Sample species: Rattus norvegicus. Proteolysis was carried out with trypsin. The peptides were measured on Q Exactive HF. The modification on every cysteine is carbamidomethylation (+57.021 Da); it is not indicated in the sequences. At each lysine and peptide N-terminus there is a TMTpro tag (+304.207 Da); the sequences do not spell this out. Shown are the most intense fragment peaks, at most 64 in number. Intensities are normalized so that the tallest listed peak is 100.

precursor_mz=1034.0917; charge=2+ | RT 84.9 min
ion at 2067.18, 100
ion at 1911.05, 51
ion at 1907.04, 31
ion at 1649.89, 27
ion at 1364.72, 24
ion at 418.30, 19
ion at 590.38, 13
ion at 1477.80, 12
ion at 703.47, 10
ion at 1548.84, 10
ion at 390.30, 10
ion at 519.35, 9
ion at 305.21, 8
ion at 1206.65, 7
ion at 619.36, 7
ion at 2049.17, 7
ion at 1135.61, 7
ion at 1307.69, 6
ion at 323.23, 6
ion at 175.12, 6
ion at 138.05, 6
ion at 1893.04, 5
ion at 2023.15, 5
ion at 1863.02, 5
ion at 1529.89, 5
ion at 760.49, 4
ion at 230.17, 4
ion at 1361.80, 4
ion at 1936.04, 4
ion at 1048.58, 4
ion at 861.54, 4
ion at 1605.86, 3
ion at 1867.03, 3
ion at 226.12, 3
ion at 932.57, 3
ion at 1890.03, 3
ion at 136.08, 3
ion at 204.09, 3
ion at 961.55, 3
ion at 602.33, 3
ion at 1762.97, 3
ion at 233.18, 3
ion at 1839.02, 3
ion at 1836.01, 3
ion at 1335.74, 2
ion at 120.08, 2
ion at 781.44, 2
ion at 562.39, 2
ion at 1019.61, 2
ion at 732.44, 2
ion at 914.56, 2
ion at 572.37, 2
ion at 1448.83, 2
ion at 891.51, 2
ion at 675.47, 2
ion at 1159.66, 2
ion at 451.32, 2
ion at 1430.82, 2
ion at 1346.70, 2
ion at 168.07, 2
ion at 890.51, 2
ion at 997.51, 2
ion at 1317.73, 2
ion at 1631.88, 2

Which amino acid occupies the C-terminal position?
Arginine, i.e. R.

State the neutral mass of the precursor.
2066.169 Da = 2 × (m/z − 1.00728).

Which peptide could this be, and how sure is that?
1. ITALGTASSAGTLPVTFR	very high

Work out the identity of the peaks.
- 120.08: imm F
- 175.12: y1
- 305.21: tag ion
- 390.30: a1
- 418.30: b1
- 519.35: b2
- 562.39: a3
- 572.37: b3-H2O
- 590.38: b3
- 602.33: y5-NH3
- 619.36: y5
- 675.47: a4
- 703.47: b4
- 732.44: y6
- 760.49: b5
- 861.54: b6
- 890.51: y8
- 914.56: b7-H2O
- 932.57: b7
- 961.55: y9
- 1019.61: b8
- 1048.58: y10
- 1135.61: y11
- 1159.66: b10-H2O
- 1206.65: y12
- 1307.69: y13
- 1317.73: b12-H2O
- 1335.74: b12
- 1346.70: y14-H2O
- 1364.72: y14
- 1430.82: b13-H2O
- 1448.83: b13
- 1477.80: y15
- 1548.84: y16
- 1631.88: y17-H2O
- 1649.89: y17
- 2067.18: p